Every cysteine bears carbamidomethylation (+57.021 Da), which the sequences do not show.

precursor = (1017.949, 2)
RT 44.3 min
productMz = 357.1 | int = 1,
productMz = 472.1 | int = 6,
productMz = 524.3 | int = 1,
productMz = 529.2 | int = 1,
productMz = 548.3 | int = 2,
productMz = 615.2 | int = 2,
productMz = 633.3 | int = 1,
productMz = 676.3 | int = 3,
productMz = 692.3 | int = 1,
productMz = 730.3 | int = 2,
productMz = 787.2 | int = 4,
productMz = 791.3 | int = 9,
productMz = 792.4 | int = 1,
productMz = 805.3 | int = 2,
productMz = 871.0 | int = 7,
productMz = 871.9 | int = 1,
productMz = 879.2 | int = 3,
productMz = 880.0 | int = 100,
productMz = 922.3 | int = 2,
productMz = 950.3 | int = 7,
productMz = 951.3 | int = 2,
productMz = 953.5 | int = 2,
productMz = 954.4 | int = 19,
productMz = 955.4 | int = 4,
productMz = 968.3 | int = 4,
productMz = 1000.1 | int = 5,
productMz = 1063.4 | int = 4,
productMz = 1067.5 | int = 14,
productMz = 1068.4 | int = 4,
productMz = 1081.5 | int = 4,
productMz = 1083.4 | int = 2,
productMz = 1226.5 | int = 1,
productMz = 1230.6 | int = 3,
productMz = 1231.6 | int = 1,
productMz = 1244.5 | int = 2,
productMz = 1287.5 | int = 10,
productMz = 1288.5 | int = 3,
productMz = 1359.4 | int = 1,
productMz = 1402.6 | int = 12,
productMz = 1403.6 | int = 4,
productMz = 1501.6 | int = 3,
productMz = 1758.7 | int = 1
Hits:
1) EFPCVDGYIYDQNTWK - 0.99
Chemical formula: C93H127N21O29S; Monoisotopic mass: 2033.8829 Da; Explained intensity: 89%; Backbone bonds with an ion: 10 of 15; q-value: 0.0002; Precursor neutral mass: 2033.883 Da
Annotated peaks:
548.3: y4+
676.3: y5+
791.3: y6+
954.4: y7+
1067.5: y8+
1230.6: y9+
1287.5: y10+
1402.6: y11+
1501.6: y12+
880.0: y14++
805.3: b7+
968.3: b8+
1081.5: b9+
1244.5: b10+
1359.4: b11+
871.0: y14-H2O++
615.2: b5-H2O+
730.3: b6-H2O+
787.2: b7-H2O+
950.3: b8-H2O+
1063.4: b9-H2O+
1226.5: b10-H2O+
792.4: y6+ 13C
955.4: y7+ 13C
1068.4: y8+ 13C
1231.6: y9+ 13C
1288.5: y10+ 13C
1403.6: y11+ 13C

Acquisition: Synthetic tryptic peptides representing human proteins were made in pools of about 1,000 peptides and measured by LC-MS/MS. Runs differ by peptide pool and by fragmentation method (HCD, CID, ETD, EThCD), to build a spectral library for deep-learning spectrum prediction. Sample conditions: run type: standard; material: synthetic tryptic peptide pool. The instrument in this experiment was Orbitrap Fusion ETD; ions were fragmented by CID. Fragment m/z values are accurate only to about 0.5. Source: synthetic peptides.